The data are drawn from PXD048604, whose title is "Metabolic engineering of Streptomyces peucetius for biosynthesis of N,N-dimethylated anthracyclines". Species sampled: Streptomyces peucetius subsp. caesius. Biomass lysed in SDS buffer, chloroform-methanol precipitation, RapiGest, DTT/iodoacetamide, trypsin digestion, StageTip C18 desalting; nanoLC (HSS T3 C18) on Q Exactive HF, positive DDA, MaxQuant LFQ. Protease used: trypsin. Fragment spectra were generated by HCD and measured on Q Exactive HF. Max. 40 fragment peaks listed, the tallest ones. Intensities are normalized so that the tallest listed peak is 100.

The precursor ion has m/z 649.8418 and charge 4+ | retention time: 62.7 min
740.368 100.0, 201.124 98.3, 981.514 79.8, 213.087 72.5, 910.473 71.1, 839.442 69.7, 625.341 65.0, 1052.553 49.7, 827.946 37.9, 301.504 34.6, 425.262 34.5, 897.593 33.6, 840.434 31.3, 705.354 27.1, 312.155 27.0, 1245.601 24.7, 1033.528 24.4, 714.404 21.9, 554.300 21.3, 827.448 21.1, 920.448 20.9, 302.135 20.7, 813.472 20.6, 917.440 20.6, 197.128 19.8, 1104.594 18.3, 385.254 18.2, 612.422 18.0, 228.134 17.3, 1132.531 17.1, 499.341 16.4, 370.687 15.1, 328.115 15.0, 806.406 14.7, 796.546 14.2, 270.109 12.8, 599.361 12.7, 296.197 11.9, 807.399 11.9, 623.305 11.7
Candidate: SLLNTPLHELDPDVAAAVDAELHR
Reliability: 90%
Modifications: none | Molecular formula: C113H182N32O38 | Theoretical neutral mass: 2595.3293 Da | Precursor error: +3.4 ppm | Intensity explained: 63% | Bond coverage: 9 of 23 | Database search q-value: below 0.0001 | Protein: Serine hydroxymethyltransferase (glyA, A0ABY6IC25) | Taxon: Streptomyces peucetius | Observed mass: 2595.338 Da | Stretches of unproven order: S1-L2, L3-V14, L22-R24
Peak assignments:
425.26	y3
554.30	y4
625.34	y5
740.37	y6
370.69	y6^2+
839.44	y7
910.47	y8
981.51	y9
1052.55	y10
201.12	b2
920.45	y17-H2O^2+
296.20	b3-H2O
213.09	int DP
228.13	int LN
312.16	int PDV
328.12	int DPD
705.35	int PLHELD